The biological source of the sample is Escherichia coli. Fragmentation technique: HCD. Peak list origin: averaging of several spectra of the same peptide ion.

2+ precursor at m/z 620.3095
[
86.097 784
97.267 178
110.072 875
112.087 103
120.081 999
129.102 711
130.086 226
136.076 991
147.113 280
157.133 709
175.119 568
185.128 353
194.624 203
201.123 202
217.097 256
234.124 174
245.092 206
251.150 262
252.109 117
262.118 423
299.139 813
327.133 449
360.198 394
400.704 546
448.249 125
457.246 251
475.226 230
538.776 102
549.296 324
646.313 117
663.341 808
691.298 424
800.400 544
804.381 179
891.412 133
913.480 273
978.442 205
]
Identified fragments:
| m/z | ion |
|---|---|
| 86.097 | immonium L/I |
| 110.072 | immonium H |
| 112.087 | immonium R-NH3 |
| 136.076 | immonium Y |
| 175.119 | y1+ |
| 251.150 | internal-LH |
| 252.109 | internal-HN |
| 299.139 | a2+ |
| 327.133 | b2+ |
| 400.704 | y7++ |
| 448.249 | y4+ |
| 457.246 | y8++ |
| 538.776 | y9++ |
| 549.296 | y5+ |
| 646.313 | y6-NH3+ |
| 663.341 | y6+ |
| 800.400 | y7+ |
| 913.480 | y8+ |
Top hit: YYLHNTSVSR [0.99]
Chemical formula: C55H82N16O17; Monoisotopic mass: 1238.6044 Da; Matched intensity: 55%; Cleavages seen: 7 of 9; Species: Escherichia coli; Order not shown by the fragments: S7-S9